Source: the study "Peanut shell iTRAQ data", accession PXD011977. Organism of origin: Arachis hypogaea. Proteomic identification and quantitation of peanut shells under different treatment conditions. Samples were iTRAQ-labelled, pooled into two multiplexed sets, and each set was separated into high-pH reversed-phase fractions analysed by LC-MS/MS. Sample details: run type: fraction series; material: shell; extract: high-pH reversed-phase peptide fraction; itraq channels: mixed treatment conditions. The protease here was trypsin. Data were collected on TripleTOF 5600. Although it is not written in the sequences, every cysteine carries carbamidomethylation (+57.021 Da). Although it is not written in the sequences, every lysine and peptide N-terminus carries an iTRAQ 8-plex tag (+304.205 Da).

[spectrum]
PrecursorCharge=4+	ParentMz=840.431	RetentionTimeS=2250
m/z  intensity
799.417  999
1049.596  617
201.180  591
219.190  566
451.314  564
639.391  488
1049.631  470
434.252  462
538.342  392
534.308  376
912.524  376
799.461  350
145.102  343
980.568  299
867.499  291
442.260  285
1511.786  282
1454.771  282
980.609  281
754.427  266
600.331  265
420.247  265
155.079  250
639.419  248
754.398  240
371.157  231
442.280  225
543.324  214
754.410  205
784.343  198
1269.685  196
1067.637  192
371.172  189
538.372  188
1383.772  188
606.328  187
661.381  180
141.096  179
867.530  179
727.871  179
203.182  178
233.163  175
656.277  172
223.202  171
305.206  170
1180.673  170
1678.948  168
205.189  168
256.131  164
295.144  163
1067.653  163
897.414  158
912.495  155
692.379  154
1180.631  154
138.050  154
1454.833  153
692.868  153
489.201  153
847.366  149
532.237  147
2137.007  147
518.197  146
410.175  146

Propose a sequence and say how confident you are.
HTGPGILSMANAGPGTNGSQFFICTSK
Match confidence: confident, 99%

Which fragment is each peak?
y1: 451.314
y2: 538.342
y3: 639.391
y4: 799.417
y5: 912.524
b1: 442.280
b2: 543.324
b3: 600.331
b5: 754.410
b6: 867.499
b6 2+: 434.252
b7: 980.568
b8 2+: 534.308
b10: 1269.685
b11 2+: 692.379
b12: 1454.771
b13: 1511.786
b8-H2O: 1049.596
b9-H2O: 1180.631
int(GP): 155.079
int(FF): 295.144

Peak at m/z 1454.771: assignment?
m/z 1454.771, ion b12, the first 12 residues (HTGPGILSMANA), charge 1+.

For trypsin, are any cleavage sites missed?
No missed cleavages.

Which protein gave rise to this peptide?
Peptidyl-prolyl cis-trans isomerase (CYC, G9HPX8), residues 99 to 125; number of other genes with the same peptide: 1.